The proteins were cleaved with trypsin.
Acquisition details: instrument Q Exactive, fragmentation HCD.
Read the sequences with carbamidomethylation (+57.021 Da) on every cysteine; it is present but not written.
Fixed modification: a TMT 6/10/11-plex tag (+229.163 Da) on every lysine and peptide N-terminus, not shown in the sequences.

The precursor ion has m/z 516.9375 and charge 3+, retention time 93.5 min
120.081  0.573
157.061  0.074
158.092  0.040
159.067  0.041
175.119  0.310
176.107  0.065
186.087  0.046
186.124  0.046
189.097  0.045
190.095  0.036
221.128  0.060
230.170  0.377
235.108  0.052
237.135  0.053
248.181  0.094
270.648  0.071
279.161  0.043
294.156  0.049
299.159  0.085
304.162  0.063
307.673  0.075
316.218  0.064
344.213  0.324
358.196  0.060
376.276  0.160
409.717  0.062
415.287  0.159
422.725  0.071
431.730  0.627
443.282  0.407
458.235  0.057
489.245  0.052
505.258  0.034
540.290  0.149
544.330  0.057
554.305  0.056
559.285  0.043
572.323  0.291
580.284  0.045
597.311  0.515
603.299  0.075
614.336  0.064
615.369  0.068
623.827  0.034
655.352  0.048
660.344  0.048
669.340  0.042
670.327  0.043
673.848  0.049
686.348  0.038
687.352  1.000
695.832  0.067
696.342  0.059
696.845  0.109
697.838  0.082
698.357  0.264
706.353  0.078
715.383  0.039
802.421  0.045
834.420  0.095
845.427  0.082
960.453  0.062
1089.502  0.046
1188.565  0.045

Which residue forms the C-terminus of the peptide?
The residue is arginine (R).

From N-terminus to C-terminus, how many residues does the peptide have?
The peptide is 11 residues long.

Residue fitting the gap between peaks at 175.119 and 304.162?
The step is 129.043; glutamate (E) has residue mass 129.043 and matches it.

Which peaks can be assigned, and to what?
- 120.081: imm(F)
- 158.092: y1-NH3+
- 175.119: y1+
- 230.170: intact tag
- 270.648: y4-NH3++
- 279.161: y4++
- 299.159: y5-NH3++
- 304.162: y2+
- 307.673: y5++
- 316.218: a1+
- 344.213: b1+
- 358.196: y6++
- 415.287: a2+
- 422.725: y7-H2O++
- 431.730: y7++
- 443.282: b2+
- 489.245: y8++
- 540.290: y4-NH3+
- 544.330: a3+
- 572.323: b3+
- 597.311: y5-NH3+
- 603.299: y10++
- 614.336: y5+
- 669.340: b4-H2O+
- 670.327: b4-NH3+
- 687.352: b4+
- 698.357: y6-NH3+
- 715.383: y6+
- 834.420: b5+
- 845.427: y7-NH3+
- 960.453: y8-NH3+
- 1089.502: y9-NH3+
- 1188.565: y10-NH3+

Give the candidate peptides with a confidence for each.
NVEDFTGPRER
Confidence: 99%

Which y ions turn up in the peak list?
y1, y2, y4, y5, y6, y7, y8 and y10.

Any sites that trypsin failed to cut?
Yes: after R9 (1 in all).

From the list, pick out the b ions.
b1, b2, b3, b4 and b5.

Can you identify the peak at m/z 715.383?
Peak m/z 715.383 -> y6+: the last 6 residues (TGPRER), charge 1+.